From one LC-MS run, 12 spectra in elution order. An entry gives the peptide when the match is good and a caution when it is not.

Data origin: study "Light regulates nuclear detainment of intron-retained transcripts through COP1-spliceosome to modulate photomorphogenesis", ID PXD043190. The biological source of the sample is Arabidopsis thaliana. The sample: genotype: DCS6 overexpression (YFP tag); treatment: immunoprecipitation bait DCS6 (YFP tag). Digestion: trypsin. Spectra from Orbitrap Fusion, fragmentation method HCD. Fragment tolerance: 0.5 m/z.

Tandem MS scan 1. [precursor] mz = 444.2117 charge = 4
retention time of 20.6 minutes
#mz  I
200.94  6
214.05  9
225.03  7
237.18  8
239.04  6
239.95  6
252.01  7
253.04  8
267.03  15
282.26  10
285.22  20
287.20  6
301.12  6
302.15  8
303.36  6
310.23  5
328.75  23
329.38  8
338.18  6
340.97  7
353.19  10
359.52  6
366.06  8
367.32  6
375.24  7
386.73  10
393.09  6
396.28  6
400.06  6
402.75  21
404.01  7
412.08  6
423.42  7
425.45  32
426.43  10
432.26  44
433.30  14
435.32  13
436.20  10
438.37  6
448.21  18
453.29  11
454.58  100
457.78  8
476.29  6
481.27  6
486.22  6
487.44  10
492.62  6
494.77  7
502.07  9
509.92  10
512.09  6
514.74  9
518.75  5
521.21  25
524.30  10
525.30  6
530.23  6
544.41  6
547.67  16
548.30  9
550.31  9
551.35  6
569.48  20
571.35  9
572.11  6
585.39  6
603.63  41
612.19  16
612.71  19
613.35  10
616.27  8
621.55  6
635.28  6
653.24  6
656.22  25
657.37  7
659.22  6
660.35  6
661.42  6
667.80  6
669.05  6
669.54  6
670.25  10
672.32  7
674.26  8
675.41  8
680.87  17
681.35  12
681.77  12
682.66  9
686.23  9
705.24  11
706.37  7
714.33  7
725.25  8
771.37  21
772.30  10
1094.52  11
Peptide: NVTVHEGEHDSHGSIR
Reliability: firm, 99%
Interpreted peaks:
b2 214.05
y5(2+) 285.22
a3 287.20
y6(2+) 328.75
y3 375.24
y4 432.26
y4 13C 433.30
y8(2+) or y12(3+) 454.58
y14(3+) 521.21
y10(2+) 547.67
b11(2+) 603.63
y11(2+) 612.19
y6 656.22
y6 13C 657.37
y12(2+) 680.87
y7 771.37
y7 13C 772.30
y10 1094.52

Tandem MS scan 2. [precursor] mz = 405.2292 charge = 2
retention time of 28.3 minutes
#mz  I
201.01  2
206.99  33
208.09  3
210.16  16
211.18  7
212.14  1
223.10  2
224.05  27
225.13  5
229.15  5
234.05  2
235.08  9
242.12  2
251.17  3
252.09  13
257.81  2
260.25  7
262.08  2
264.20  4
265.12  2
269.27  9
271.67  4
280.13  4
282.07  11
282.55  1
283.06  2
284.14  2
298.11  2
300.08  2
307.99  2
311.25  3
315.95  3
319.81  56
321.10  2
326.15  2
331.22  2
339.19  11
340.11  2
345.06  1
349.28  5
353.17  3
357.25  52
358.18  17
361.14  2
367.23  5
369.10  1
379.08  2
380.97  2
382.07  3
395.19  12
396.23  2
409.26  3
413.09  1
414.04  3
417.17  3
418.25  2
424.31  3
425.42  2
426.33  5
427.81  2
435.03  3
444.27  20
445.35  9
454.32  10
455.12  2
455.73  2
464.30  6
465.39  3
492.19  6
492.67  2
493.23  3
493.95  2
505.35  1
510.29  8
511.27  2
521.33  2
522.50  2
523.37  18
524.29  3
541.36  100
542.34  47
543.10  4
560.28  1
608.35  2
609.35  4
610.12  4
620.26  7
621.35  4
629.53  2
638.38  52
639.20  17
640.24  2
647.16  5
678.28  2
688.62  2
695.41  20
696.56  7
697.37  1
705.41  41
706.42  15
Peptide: NGPPSPLK
Reliability: firm, 99%
Interpreted peaks:
b3-H2O 251.17
b3-NH3 252.09
y2 260.25
y6(2+) 319.81
y3-H2O 339.19
y3 357.25
y3 13C 358.18
y4-H2O 426.33
y4 444.27
y5-H2O 523.37
y5 541.36
y5 13C 542.34
y6 638.38
y6 13C 639.20
y7 695.41
y7 13C 696.56

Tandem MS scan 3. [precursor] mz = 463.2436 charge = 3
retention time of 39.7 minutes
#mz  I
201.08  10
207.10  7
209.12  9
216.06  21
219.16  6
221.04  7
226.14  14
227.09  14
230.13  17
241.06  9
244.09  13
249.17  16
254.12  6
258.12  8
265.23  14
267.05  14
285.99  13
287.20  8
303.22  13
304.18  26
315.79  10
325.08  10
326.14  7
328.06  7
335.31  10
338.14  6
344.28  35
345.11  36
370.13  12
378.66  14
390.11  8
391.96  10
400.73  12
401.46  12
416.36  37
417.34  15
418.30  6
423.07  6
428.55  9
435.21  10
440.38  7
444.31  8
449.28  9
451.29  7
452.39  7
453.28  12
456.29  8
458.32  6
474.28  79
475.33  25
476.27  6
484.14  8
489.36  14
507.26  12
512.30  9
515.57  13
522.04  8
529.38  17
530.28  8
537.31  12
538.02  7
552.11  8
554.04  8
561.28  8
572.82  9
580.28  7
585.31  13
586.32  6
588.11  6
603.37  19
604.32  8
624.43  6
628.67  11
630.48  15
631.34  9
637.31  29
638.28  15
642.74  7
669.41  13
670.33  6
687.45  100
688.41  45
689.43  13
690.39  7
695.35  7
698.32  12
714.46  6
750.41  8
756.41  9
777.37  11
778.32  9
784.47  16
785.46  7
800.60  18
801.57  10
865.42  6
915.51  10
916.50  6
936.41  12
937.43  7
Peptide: NEDNDIGTIIKR
Reliability: firm, 99%
Interpreted peaks:
b2-H2O 226.14
b2 244.09
y2 303.22
y6(2+) 344.28
y7(2+) 400.73
y3 416.36
y8(2+) 458.32
y9(2+) 515.57
y4 529.38
y4 13C 530.28
y10(2+) 572.82
y5 630.48
y11(2+) 637.31
y6 687.45
y6 13C 688.41
y7 800.60
y7 13C 801.57
y8 915.51
y8 13C 916.50

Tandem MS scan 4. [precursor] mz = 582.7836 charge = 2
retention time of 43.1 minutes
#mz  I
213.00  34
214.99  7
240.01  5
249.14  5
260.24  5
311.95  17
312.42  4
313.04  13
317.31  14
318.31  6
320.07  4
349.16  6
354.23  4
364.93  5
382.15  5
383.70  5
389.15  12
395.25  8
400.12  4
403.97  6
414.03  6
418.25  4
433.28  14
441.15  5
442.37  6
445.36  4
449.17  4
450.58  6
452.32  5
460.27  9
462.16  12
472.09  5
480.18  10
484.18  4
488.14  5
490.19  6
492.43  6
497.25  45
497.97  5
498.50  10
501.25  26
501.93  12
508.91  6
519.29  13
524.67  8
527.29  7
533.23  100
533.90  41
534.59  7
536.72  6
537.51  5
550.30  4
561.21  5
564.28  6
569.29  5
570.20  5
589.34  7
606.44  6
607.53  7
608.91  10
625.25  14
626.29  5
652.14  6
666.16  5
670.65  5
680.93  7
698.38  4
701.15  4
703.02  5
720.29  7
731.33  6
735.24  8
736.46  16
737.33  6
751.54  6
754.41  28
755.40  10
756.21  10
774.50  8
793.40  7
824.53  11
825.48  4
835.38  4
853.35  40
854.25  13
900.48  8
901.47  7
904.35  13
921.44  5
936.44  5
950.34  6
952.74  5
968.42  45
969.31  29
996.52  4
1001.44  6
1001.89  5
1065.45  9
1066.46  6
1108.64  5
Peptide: VPDVEKPSFM[Oxidation]
Reliability: firm, 99%
Interpreted peaks:
y2 313.04
y3 400.12
y4-NH3 480.18
y4 497.25
y9(2+) 533.23
y5 625.25
y5 13C 626.29
y6 754.41
y6 13C 755.40
y7 853.35
y7 13C 854.25
y8-H2O 950.34
y8 968.42
y8 13C 969.31
y9 1065.45
y9 13C 1066.46

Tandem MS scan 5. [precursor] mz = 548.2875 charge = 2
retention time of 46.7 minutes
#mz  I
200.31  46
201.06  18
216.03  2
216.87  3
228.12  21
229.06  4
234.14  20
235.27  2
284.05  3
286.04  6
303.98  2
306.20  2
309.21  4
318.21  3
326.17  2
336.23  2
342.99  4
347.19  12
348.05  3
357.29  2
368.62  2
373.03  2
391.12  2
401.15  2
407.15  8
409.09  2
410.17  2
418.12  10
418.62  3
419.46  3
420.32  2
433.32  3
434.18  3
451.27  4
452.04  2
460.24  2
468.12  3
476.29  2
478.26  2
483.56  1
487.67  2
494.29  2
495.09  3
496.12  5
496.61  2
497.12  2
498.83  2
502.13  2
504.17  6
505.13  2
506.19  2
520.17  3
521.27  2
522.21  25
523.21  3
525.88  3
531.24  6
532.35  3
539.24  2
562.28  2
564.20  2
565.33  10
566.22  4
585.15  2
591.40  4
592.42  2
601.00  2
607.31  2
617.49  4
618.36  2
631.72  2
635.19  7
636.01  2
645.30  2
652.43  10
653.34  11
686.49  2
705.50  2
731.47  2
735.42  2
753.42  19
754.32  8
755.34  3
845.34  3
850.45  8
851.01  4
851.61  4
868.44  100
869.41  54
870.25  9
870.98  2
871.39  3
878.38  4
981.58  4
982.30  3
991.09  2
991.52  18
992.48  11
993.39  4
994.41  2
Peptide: NIDTSFAISK
Reliability: firm, 99%
Interpreted peaks:
a2 200.31
b2 228.12
y2 234.14
y3 347.19
y4 418.12
b5 531.24
y5 565.33
y5 13C 566.22
y6 652.43
y7-H2O 735.42
y7 753.42
y7 13C 754.32
b8-NH3 845.34
y8-H2O 850.45
y8 868.44
y8 13C 869.41
y9 981.58

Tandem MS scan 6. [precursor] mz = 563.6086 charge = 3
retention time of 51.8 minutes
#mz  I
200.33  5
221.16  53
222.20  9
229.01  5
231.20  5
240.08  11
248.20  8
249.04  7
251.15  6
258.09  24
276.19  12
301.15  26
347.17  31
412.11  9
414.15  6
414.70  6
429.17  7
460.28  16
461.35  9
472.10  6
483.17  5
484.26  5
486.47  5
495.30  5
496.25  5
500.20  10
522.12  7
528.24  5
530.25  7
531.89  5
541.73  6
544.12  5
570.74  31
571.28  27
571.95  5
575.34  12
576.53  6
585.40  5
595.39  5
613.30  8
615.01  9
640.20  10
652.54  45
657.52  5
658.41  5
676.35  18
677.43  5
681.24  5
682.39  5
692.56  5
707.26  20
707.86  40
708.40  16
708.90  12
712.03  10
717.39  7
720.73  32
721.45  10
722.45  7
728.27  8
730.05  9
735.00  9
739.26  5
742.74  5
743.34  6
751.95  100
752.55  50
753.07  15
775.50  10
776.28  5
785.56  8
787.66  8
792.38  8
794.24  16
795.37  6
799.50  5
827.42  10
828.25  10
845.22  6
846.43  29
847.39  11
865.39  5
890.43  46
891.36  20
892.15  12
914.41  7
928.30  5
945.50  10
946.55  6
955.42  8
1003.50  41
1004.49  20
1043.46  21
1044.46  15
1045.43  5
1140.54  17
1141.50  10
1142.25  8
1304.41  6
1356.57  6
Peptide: DAAQYHIDVTDIAEK
Reliability: firm, 99%
Interpreted peaks:
b3-H2O 240.08
b3 258.09
y2 276.19
y3 347.17
y4 460.28
y10(2+) 570.74
y5 575.34
y11(2+) 652.54
y6 676.35
y6 13C 677.43
b13(2+) or y12-H2O(2+) 707.26
y13(2+) 751.95
y7 775.50
y14(2+) 787.66
b7 799.50
y8 890.43
y8 13C 891.36
b8 914.41
y9 1003.50
y9 13C 1004.49
y10 1140.54
y10 13C 1141.50

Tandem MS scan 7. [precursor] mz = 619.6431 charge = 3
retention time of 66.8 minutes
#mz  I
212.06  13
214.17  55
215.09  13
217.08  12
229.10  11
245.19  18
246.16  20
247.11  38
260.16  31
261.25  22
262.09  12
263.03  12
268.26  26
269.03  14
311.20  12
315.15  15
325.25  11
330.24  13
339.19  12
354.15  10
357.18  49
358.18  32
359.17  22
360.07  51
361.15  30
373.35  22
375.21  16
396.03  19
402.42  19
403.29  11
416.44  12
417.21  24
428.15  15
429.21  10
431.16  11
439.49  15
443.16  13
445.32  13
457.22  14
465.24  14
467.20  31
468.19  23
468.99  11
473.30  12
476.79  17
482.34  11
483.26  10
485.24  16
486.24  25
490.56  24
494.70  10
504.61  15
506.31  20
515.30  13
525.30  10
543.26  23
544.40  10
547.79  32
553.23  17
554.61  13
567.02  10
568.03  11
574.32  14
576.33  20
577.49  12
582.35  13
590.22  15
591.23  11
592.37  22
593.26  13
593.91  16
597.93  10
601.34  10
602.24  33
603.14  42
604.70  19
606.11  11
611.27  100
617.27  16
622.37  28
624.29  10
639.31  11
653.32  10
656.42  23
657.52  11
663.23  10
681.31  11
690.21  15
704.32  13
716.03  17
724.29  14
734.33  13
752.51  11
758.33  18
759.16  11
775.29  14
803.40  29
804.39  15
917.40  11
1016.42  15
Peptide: NVTDLIM[Oxidation]NVGAGGGGGAPVAA
Reliability: good, 90%
Interpreted peaks:
b2 214.17
y3 260.16
b3 315.15
y4-H2O 339.19
y4 357.18
y6-H2O 467.20
y6 485.24
b5 543.26
b5 13C 544.40
b12(2+) 601.34
y9 or b6 656.42
b7 803.40
b7 13C 804.39
b8 917.40
b9 1016.42

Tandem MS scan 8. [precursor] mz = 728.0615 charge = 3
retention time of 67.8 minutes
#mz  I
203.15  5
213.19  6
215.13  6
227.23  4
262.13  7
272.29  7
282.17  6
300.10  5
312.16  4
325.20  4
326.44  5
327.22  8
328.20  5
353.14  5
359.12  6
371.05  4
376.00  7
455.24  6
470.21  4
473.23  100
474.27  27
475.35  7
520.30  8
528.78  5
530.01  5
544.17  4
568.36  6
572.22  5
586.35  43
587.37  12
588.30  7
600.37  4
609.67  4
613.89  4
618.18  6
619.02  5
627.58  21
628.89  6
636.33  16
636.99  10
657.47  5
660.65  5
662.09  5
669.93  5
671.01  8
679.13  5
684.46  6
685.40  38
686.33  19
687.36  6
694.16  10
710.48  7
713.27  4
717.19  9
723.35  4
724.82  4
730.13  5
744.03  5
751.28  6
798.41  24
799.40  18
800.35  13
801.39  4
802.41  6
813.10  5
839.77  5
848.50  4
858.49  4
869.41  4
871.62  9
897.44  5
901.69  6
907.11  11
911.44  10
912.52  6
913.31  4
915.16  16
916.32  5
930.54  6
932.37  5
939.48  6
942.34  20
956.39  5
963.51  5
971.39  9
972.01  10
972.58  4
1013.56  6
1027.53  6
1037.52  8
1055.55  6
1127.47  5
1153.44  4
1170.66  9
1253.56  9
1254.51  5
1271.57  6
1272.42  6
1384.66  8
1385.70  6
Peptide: EGLASLRDNVDTLIVIPNDK
Reliability: firm, 99%
Interpreted peaks:
y2 262.13
b3-H2O 282.17
b3 300.10
b4-H2O 353.14
y3-NH3 359.12
y4-H2O 455.24
y4 473.23
y4 13C 474.27
y5 586.35
y5 13C 587.37
y11(2+) 613.89
b12-H2O(2+) 627.58
b12(2+) 636.33
y12(2+) 671.01
y6 685.40
y6 13C 686.33
y7 798.41
y8 911.44
y8 13C 912.52
b9-NH3 939.48
y17(2+) 942.34
b9 956.39
b10-H2O 1037.52
b10 1055.55
b11 1170.66
b12-H2O 1253.56
b12-H2O 13C 1254.51
b12 1271.57
b12 13C 1272.42
b13 1384.66
b13 13C 1385.70

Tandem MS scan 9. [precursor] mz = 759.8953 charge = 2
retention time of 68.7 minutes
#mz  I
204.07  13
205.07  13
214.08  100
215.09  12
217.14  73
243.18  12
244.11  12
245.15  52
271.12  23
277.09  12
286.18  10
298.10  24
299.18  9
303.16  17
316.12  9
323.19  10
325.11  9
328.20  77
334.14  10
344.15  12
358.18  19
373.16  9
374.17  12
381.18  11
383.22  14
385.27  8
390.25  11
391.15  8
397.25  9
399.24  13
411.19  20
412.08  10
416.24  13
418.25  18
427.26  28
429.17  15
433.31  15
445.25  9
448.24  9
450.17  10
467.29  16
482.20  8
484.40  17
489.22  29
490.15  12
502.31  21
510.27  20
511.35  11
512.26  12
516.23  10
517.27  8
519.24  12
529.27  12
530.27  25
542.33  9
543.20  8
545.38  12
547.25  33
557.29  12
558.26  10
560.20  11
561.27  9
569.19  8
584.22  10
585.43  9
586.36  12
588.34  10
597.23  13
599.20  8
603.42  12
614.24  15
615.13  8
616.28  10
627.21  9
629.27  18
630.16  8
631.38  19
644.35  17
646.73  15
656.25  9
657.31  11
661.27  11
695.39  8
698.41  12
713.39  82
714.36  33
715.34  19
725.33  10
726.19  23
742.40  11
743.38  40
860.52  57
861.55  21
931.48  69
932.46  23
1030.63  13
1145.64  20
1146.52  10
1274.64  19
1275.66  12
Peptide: MLEDVAFPAEIVGK
Reliability: firm, 99%
Interpreted peaks:
y2 204.07
a2 217.14
b2 245.15
y3-NH3 286.18
y3 303.16
b3 374.17
y4-NH3 399.24
y4 416.24
b4 489.22
b4 13C 490.15
y5 545.38
b5 588.34
y6 616.28
a6 631.38
y7-H2O 695.39
y7 713.39
y7 13C 714.36
y8 860.52
y8 13C 861.55
y9 931.48
y9 13C 932.46
y10 1030.63
y11 1145.64
y11 13C 1146.52
y12 1274.64
y12 13C 1275.66

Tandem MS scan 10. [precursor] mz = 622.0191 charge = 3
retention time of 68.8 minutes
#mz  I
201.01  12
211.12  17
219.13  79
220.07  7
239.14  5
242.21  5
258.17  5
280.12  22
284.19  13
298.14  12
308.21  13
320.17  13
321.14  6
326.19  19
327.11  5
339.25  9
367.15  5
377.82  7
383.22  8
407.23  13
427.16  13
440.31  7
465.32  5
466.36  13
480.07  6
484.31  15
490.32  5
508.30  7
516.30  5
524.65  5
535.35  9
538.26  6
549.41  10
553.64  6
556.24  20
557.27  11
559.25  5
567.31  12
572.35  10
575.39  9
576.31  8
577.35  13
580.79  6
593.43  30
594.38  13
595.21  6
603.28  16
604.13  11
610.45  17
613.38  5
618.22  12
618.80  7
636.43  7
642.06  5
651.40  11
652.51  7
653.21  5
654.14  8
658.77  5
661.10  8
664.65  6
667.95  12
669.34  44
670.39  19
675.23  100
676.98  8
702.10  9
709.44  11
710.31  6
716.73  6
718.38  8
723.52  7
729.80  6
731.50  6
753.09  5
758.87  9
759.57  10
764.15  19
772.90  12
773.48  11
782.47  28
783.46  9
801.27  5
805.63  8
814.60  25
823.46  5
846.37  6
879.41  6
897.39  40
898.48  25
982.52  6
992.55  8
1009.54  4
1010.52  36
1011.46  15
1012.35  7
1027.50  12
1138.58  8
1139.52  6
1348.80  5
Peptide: TSHTELLDLKPLPVTSL
Reliability: firm, 99%
Interpreted peaks:
y2 219.13
a3 298.14
b3-H2O 308.21
y3 320.17
b3 326.19
b4 427.16
y9(2+) 484.31
y5 516.30
b5-H2O 538.26
b5 556.24
b11(2+) 618.22
b6-H2O 651.40
b6 669.34
b6 13C 670.39
b12(2+) 675.23
b13(2+) 723.52
b14-H2O(2+) 764.15
b14(2+) 772.90
b7 782.47
b7 13C 783.46
b15-H2O(2+) 814.60
b15(2+) 823.46
b8-H2O 879.41
b8 897.39
b8 13C 898.48
b9-H2O 992.55
b9 1010.52
b9 13C 1011.46
b10 1138.58
b10 13C 1139.52
b12 1348.80

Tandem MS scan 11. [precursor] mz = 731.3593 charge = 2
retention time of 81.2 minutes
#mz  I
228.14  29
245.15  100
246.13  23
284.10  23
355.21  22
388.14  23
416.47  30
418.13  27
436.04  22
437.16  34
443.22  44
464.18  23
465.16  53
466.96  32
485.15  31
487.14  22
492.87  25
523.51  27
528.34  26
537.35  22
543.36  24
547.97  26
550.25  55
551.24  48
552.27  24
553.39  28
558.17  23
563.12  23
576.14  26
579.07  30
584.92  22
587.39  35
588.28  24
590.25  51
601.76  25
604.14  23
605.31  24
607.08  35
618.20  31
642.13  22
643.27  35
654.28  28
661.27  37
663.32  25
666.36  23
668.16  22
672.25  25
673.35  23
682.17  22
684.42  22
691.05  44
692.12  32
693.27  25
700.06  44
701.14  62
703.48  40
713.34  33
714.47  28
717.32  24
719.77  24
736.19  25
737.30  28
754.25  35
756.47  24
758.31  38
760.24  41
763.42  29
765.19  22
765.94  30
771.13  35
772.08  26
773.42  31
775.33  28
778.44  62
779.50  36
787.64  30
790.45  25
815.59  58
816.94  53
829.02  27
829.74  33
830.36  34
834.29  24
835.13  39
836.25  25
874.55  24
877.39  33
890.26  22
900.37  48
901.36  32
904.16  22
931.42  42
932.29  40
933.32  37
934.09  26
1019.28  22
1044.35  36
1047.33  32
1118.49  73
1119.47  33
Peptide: unassigned

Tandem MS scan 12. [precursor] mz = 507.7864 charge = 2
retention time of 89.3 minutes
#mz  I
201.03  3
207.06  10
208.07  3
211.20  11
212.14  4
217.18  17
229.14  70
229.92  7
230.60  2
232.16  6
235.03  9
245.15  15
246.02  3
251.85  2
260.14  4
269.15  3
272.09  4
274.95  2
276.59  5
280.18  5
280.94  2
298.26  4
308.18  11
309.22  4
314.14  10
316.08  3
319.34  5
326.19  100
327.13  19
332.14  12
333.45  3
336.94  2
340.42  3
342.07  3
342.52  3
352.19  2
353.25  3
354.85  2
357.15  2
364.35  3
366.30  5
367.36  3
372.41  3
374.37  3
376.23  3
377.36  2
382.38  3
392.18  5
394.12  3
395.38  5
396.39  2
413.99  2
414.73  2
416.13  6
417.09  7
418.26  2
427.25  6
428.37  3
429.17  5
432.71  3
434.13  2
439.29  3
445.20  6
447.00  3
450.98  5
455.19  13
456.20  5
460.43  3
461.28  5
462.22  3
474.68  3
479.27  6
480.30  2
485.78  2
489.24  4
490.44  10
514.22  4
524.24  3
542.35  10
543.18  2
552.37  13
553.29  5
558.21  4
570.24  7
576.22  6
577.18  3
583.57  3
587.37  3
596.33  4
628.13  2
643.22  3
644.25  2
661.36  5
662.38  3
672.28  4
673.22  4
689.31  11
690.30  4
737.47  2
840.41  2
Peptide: FSPIPFPPL
Reliability: firm, 99%
Interpreted peaks:
a2 207.06
y2-H2O 211.20
b2-H2O 217.18
y2 229.14
b2 235.03
y3-H2O 308.18
b3-H2O 314.14
y3 326.19
b3 332.14
b4-H2O 427.25
b4 445.20
y4-H2O 455.19
y4-H2O 13C 456.20
b5-H2O 524.24
b5 542.35
b5 13C 543.18
b6 689.31
b6 13C 690.30